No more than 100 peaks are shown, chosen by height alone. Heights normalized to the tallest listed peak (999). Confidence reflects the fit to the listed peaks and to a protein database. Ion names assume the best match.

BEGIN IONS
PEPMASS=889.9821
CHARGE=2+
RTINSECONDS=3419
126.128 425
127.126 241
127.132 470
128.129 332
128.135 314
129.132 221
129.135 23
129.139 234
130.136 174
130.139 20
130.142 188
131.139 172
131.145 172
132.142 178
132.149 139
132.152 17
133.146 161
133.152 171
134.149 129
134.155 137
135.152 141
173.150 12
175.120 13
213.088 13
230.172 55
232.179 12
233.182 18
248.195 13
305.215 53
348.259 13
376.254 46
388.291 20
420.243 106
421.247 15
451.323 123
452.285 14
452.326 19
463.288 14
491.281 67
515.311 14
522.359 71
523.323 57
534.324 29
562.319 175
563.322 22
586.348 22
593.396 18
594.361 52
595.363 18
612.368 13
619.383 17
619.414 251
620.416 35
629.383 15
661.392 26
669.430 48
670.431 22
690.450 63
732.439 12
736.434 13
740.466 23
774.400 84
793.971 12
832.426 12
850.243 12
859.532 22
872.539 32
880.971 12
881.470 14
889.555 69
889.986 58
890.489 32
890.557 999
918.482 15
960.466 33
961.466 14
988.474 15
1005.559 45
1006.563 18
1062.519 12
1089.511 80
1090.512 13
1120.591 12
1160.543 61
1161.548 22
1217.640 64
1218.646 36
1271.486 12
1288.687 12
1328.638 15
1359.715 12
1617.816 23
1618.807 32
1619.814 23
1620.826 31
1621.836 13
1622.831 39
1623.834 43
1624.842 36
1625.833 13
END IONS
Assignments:
| m/z | ion |
|---|---|
| 126.128 | reporter |
| 127.126 | reporter |
| 127.132 | reporter |
| 128.129 | reporter |
| 128.135 | reporter |
| 129.132 | reporter |
| 129.135 | reporter |
| 129.139 | reporter |
| 130.136 | reporter |
| 130.139 | reporter |
| 130.142 | reporter |
| 131.139 | reporter |
| 131.145 | reporter |
| 132.142 | reporter |
| 132.149 | reporter |
| 132.152 | reporter |
| 133.146 | reporter |
| 133.152 | reporter |
| 134.149 | reporter |
| 134.155 | reporter |
| 135.152 | reporter |
| 213.088 | internal PD |
| 305.215 | intact tag |
| 420.243 | b1 |
| 421.247 | b1 isotope |
| 451.323 | y1 |
| 452.326 | y1 isotope |
| 463.288 | a2 |
| 491.281 | b2 |
| 522.359 | y2 |
| 534.324 | a3 |
| 562.319 | b3 |
| 563.322 | b3 isotope |
| 619.414 | y3 |
| 620.416 | y3 isotope |
| 690.450 | y4 |
| 774.400 | b5 |
| 880.971 | parent-H2O^2 |
| 881.470 | parent-NH3^2 |
| 889.986 | parent^2 |
| 890.489 | parent^2 isotope |
| 960.466 | b7 |
| 961.466 | b7 isotope |
| 1005.559 | y7 |
| 1006.563 | y7 isotope |
| 1089.511 | b8 |
| 1090.512 | b8 isotope |
| 1120.591 | y8 |
| 1160.543 | b9 |
| 1161.548 | b9 isotope |
| 1217.640 | y9 |
| 1218.646 | y9 isotope |
| 1288.687 | y10 |
| 1328.638 | b11 |
| 1359.715 | y11 |
Proposed sequence: [TMTpro]-DAAPDGEEAPAK[TMTpro]
Confidence in the match: 99%
Next best: none close
Formula: C64[13C]14H125N15[15N]4O27
Calculated mass: 1777.9343 Da
Error: +8.6 ppm
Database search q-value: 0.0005
Protein: Methionine synthase reductase (Mtrr, Q8C1A3)
Location: 610-621
Species: Mus musculus

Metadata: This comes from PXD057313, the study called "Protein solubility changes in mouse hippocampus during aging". The sample is from Mus musculus. Conditions of this sample: run type: fraction series; material: hippocampus; fraction: 15. The digestion used trypsin. Instrument: Orbitrap Exploris 480, HCD.